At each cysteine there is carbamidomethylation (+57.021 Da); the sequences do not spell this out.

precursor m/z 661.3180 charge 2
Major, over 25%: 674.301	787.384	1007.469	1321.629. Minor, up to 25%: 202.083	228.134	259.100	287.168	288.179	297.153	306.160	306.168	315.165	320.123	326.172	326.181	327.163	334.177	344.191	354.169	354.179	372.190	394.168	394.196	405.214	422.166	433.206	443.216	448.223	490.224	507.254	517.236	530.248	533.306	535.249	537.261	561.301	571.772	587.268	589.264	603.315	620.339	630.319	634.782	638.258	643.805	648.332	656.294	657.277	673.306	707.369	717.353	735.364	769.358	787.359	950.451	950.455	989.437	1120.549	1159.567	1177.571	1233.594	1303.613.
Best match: SGGLGYLSGSHMR
P(correct): 0.99
Calculated mass: 1320.6245 Da
Mass error: -2.3 ppm
Explained intensity: 85%
Organism: Akkermansia muciniphila
Observed mass: 1320.621 Da
Peptide ends: one end was not made by the enzyme
Order not fixed by the main ion series: S1-G2, M12-R13
Fragment matches: b3 202.083, GGL internal 228.134, a4 287.168, b4-H2O 297.153, y2 306.160, b4 315.165, LGY internal 334.177, a5 344.191, b5-H2O 354.179, b5 372.190, y7^2 394.196, y3 443.216, a6 507.254, b6-H2O 517.236, y4 530.248, b6 535.249, y5 587.268, a7 620.339, b7-H2O 630.319, b7 648.332, y6-H2O 656.294, y6-NH3 657.277, y6 674.301, a8 707.369, b8-H2O 717.353, b8 735.364, y7 787.384, y8 950.451, y9 1007.469, y10 1120.549, y11-H2O 1159.567, y11 1177.571, parent 1321.629

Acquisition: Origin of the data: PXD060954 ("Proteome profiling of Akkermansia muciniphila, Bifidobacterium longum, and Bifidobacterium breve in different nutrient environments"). The specimen is from Akkermansia muciniphila ATCC BAA-835. Sample conditions: strain: ATCC BAA-835; treatment: monoculture; medium: BHI base medium; material: cell pellet; time: 24 h. Proteins were proteolysed with trypsin. The peptides were measured on timsTOF Pro.